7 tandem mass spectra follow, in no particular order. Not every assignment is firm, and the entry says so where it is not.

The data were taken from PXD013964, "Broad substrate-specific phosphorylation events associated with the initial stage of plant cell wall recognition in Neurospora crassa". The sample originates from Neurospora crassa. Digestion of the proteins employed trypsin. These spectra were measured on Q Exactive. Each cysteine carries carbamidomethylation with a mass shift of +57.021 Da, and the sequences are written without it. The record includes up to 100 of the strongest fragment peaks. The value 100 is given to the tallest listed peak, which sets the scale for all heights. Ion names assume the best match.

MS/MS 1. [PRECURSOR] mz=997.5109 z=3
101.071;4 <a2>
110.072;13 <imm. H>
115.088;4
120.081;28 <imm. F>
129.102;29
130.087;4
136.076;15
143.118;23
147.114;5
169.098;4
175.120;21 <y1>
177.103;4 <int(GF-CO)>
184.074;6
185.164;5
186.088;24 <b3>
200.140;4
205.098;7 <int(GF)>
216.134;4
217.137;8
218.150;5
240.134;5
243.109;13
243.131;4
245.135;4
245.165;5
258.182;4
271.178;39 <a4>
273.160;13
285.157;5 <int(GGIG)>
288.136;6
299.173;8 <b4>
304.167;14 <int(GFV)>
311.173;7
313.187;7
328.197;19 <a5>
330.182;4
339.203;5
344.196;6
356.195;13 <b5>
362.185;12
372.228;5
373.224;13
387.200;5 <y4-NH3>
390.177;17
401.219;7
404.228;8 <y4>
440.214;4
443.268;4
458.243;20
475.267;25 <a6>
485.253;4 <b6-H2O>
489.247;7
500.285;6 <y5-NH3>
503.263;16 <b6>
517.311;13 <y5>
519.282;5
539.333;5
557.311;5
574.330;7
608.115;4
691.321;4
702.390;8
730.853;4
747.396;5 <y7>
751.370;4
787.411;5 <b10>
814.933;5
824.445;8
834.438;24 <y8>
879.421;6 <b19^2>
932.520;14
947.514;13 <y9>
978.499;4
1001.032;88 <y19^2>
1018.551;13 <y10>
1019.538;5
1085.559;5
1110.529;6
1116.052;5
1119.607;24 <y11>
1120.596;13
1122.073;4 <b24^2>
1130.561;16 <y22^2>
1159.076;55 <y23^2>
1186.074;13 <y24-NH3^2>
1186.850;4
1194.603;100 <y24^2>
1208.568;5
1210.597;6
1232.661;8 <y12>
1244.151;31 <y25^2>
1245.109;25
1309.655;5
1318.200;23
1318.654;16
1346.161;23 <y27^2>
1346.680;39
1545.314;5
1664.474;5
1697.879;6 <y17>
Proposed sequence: AGGIGFVAGGSDFRPGSSHLTALSTELASAR as its M+1 isotope
Confidence in the match: very strong
Other candidates: n/a
Protein match: Nitronate monooxygenase (ncd-2, Q01284)

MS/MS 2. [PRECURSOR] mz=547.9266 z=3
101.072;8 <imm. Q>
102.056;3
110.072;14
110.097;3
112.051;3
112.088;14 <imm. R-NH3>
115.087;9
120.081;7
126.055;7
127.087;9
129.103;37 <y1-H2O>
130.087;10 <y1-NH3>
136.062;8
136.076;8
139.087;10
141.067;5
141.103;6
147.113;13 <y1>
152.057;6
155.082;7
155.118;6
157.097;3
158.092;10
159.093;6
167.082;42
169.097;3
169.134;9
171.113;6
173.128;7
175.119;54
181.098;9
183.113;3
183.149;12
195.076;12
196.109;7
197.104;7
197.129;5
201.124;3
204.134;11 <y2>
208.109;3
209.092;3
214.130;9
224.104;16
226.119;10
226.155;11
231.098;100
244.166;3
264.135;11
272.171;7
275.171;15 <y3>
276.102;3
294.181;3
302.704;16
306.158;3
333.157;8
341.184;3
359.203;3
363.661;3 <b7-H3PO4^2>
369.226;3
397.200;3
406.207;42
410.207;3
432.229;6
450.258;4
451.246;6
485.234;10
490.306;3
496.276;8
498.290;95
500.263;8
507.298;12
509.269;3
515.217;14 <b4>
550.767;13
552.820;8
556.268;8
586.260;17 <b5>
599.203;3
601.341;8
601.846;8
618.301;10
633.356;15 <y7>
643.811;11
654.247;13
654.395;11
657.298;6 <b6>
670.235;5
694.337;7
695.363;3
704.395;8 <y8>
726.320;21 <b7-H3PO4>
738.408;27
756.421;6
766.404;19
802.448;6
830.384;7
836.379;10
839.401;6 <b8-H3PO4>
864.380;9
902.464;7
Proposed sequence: RQDDAAS[Phospho]LAGTSIAGK as its M+1 isotope
Confidence in the match: strong
Other candidates: n/a
Protein match: Tubulin-specific chaperone (NCU09139, Q7S2L0)

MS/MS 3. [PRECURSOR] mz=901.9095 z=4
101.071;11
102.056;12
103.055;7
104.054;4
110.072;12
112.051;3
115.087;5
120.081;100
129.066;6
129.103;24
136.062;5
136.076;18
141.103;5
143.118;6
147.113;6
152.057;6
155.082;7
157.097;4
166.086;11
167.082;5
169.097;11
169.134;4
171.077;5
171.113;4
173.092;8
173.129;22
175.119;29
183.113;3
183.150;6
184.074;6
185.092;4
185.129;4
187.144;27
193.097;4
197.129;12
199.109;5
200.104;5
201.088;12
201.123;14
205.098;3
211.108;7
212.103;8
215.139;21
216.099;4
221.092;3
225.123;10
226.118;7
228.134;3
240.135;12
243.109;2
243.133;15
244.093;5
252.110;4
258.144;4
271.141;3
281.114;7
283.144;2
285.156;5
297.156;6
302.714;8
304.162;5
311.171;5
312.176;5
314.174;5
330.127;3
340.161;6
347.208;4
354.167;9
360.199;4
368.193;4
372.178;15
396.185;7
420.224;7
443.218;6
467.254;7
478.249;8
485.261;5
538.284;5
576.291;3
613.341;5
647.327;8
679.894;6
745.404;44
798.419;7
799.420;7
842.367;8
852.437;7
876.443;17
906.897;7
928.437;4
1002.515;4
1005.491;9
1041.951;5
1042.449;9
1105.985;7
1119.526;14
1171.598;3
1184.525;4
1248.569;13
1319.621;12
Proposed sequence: no peptide assigned

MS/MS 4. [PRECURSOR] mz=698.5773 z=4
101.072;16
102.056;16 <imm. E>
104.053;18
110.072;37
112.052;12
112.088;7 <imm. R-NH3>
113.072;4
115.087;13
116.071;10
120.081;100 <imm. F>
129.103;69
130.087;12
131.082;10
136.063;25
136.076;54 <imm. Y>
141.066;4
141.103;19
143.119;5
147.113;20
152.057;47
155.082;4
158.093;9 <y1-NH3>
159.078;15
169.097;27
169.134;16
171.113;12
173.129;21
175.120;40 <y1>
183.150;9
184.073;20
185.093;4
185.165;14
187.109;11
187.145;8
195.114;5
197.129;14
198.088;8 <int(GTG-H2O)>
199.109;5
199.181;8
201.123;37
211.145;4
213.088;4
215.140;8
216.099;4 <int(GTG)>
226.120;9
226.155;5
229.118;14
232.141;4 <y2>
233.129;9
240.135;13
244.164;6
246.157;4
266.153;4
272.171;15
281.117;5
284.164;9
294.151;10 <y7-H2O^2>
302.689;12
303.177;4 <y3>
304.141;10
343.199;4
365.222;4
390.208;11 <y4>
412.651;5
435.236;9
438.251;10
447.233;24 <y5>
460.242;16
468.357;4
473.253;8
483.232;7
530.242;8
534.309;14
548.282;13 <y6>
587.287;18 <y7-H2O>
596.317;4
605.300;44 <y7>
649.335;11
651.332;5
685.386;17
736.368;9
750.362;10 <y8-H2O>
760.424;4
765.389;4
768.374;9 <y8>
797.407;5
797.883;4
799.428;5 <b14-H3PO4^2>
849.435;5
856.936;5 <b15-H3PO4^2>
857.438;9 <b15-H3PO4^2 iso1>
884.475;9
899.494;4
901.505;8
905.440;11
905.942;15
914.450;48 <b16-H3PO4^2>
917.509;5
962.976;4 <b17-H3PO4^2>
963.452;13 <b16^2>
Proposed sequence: FS[Phospho]TELERPARLSLDDDPYGTGSAGR as its M+1 isotope
Confidence in the match: weak
Other candidates: FST[Phospho]ELERPARLSLDDDPYGTGSAGR as its M+1 isotope (very weak); FSTELERPARLS[Phospho]LDDDPYGTGSAGR as its M+1 isotope (very weak)
Localization is not certain.
Protein match: ubiquitinyl hydrolase 1 (NCU01180, Q1K856)

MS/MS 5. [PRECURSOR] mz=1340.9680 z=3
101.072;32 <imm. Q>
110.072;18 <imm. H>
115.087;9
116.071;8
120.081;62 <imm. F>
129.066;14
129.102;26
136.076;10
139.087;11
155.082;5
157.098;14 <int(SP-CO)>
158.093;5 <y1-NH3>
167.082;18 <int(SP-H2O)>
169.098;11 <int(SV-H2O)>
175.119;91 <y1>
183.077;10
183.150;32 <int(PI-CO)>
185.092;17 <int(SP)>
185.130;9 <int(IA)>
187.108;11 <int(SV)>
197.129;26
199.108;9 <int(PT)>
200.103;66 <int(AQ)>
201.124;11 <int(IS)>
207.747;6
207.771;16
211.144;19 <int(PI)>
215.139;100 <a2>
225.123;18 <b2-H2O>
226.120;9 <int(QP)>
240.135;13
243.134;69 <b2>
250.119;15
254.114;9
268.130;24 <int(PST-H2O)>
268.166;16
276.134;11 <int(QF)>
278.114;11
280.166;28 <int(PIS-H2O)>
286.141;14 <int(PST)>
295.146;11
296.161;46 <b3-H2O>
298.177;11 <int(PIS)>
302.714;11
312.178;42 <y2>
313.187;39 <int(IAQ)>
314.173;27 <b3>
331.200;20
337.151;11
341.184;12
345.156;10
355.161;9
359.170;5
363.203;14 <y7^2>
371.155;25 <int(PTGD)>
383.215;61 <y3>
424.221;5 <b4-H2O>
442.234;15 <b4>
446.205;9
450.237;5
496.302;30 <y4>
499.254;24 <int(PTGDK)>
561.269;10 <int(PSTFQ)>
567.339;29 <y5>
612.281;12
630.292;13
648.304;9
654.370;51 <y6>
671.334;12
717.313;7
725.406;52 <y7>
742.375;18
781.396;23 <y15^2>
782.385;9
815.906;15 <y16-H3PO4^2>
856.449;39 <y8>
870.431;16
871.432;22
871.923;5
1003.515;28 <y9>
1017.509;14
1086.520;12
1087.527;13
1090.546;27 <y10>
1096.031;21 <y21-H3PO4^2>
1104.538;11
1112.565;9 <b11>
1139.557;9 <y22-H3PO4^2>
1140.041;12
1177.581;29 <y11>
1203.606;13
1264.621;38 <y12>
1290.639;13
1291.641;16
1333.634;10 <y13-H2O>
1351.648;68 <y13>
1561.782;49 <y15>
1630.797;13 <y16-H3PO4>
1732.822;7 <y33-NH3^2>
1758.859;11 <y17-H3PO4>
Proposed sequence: EIAQPTGDKTAAQFSVSPSTFQS[Phospho]PISSSSFMASALAHR as its M+1 isotope
Confidence in the match: very strong
Other candidates: n/a
Protein match: 2-oxoglutarate reductase (NCU01439, Q7RWH3)

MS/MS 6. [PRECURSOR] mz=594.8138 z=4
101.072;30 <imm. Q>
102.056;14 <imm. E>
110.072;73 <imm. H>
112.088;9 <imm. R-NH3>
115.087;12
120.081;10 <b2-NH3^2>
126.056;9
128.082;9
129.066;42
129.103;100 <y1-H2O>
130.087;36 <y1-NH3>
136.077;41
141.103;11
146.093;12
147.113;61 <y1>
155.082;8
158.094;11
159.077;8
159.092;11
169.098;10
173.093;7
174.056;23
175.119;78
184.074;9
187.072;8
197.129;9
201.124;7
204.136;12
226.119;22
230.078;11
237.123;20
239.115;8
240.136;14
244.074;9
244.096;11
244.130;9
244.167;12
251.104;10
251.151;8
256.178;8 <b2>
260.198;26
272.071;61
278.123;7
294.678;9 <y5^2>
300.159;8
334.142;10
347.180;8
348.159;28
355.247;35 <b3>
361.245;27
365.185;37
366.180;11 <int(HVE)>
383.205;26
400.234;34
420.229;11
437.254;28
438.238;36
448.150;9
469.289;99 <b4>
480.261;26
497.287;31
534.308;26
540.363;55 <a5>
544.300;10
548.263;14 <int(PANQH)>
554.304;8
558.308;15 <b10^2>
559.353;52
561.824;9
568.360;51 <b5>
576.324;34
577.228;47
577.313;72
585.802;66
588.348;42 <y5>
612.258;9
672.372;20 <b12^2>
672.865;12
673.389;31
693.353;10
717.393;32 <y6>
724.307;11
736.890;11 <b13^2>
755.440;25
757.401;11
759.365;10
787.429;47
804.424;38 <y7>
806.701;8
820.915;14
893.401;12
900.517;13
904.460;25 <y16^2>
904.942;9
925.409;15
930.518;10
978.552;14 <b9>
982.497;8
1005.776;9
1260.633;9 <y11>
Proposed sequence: RVVNVPANQHVEEVSEGERVK as its M+1 isotope
Confidence in the match: very strong
Other candidates: n/a
Protein match: Small ribosomal subunit protein mS41 (fyv4, Q1K6Q3)

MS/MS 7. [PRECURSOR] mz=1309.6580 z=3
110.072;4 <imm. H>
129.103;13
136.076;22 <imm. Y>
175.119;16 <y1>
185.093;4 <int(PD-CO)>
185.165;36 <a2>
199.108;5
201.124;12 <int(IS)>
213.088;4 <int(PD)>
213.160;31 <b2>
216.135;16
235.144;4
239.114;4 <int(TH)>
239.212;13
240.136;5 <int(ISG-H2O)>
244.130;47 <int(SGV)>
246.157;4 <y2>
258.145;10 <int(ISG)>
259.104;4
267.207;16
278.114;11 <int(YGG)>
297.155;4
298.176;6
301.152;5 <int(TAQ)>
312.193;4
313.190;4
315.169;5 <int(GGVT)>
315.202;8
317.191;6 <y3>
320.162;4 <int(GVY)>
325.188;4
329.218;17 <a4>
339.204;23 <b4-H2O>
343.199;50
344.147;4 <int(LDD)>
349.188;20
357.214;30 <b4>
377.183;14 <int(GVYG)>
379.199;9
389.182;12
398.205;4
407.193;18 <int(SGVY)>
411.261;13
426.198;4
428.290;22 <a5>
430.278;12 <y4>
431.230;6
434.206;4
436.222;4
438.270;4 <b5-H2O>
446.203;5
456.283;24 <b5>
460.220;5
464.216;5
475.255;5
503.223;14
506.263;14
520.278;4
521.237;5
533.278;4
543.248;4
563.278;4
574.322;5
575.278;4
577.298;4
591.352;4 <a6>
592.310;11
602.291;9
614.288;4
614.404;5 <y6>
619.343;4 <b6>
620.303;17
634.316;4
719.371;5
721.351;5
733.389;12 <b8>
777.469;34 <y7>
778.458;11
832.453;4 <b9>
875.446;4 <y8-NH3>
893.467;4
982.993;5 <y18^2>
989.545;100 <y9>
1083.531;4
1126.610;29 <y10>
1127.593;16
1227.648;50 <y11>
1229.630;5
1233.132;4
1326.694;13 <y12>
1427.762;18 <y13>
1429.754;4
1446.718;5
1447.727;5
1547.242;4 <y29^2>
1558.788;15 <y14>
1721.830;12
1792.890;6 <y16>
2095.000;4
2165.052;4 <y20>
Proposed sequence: VISGVYGGVTTAQLDDLAAETAAYMTVTHPDYAILAAR as its M+2 isotope
Confidence in the match: moderate
Other candidates: VISGVYGGVTTAQ[Deamidated]LDDLAAETAAYMTVTHPDYAILAAR as its M+1 isotope (very weak)
The extra dalton could be deamidation or an isotope peak.
Protein match: Ribonucleoside-diphosphate reductase large chain (rnr-1, Q9UW15)